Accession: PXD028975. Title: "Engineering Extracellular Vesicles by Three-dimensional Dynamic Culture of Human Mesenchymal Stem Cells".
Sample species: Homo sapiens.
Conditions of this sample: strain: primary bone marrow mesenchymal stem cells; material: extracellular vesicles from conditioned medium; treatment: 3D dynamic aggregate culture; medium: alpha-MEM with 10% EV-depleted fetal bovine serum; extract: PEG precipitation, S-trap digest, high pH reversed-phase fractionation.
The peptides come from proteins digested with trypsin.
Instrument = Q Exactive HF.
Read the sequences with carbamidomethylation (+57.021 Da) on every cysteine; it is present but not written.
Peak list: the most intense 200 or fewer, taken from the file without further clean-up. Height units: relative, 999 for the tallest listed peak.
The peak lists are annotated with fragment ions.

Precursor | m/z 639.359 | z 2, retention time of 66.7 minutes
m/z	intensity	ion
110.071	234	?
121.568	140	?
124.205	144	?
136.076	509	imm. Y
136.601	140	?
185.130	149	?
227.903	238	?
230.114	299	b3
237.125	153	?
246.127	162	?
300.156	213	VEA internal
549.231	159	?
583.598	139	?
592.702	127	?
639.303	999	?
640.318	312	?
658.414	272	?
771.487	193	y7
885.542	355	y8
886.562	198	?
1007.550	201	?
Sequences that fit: {"GATYNVIVEALK": "90%"}
Calculated mass: 1276.7027 Da; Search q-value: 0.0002; Protein: Fibronectin (FN1, P02751); Neutral mass: 1276.703 Da; Order taken from the database: G1-T3, V6-K12